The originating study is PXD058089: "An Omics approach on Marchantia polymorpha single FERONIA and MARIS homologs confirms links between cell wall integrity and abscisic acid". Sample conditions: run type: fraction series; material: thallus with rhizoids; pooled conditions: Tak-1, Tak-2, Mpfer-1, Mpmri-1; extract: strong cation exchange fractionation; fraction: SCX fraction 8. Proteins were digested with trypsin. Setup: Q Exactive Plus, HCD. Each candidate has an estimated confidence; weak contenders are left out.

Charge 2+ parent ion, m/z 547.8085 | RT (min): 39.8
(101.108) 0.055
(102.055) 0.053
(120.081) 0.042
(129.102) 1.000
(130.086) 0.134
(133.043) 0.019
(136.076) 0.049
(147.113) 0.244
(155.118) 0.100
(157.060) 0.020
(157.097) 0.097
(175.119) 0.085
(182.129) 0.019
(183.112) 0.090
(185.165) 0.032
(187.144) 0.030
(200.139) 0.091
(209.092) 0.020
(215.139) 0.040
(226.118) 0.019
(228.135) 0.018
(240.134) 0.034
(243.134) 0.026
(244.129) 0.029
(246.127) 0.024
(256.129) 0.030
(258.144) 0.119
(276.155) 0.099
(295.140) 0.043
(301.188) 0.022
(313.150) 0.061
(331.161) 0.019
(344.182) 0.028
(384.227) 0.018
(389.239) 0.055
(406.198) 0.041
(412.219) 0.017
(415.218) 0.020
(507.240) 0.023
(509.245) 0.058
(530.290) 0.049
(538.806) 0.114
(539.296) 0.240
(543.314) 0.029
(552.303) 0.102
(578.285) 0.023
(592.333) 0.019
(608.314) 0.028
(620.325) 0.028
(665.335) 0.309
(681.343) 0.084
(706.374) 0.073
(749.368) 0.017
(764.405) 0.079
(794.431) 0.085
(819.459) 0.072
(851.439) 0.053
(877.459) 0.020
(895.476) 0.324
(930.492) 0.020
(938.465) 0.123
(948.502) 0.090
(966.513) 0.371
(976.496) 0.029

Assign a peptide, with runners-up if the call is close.
KATLEYLEK
Probability: 99%

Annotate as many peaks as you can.
101.108 a1; 102.055 imm. E; 129.102 y1-H2O; 130.086 y1-NH3; 136.076 imm. Y; 147.113 y1; 182.129 b2-H2O; 183.112 b2-NH3; 187.144 internal TL-CO; 200.139 b2; 215.139 internal TL; 243.134 internal LE; 258.144 y2-H2O; 276.155 y2; 301.188 b3; 344.182 internal TLE; 389.239 y3; 406.198 internal LEY; 415.218 internal ATLE; 538.806 precursor-H2O(2+); 539.296 precursor-NH3(2+); 543.314 b5; 552.303 y4; 681.343 y5; 706.374 b6; 794.431 y6; 819.459 b7; 877.459 y7-H2O; 895.476 y7; 930.492 b8-H2O; 948.502 b8; 966.513 y8

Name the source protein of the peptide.
T-complex protein 1 subunit zeta (AXG93_777s1070, A0A176VNV5), residues 195 to 203.

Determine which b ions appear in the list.
b2, b3, b5, b6, b7 and b8.

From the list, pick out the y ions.
y1, y2, y3, y4, y5, y6, y7 and y8.